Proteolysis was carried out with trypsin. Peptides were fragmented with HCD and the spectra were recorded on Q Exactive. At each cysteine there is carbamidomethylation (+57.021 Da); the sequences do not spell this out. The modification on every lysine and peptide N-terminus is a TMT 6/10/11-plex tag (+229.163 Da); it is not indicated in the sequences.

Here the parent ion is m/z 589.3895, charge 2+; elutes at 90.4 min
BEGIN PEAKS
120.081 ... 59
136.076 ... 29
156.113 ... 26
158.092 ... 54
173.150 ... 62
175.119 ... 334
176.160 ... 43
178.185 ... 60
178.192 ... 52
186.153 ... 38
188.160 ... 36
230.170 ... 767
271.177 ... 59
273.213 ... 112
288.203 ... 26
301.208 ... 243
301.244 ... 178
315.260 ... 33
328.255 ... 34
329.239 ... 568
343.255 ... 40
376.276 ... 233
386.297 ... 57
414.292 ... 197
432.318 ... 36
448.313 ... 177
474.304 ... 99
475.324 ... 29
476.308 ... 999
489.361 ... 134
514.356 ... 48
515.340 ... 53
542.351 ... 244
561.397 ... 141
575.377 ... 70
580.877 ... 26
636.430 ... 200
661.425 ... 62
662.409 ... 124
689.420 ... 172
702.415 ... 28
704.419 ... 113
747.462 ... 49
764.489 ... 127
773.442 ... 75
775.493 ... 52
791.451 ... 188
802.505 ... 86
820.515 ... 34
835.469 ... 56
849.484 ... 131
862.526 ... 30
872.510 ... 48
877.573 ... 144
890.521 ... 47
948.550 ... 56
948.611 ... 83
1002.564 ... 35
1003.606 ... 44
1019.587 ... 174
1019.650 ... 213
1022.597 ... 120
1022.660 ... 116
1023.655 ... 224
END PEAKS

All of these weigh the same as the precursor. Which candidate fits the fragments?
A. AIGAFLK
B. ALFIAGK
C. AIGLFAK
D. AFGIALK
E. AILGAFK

A, peptide AIGAFLK.

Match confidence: highly likely
Ion assignments: 376.28 (y_1), 489.36 (y_2), 636.43 (y_3), 764.49 (y_5), 877.57 (y_6), 301.21 (b_1), 414.29 (b_2), 542.35 (b_4), 689.42 (b_5), 802.51 (b_6), 747.46 (y_5-17), 273.21 (a_1), 386.30 (a_2), 514.36 (a_4), 661.43 (a_5), 580.88 (prec-17^2), 120.08 (F immonium), 230.17 (whole tag)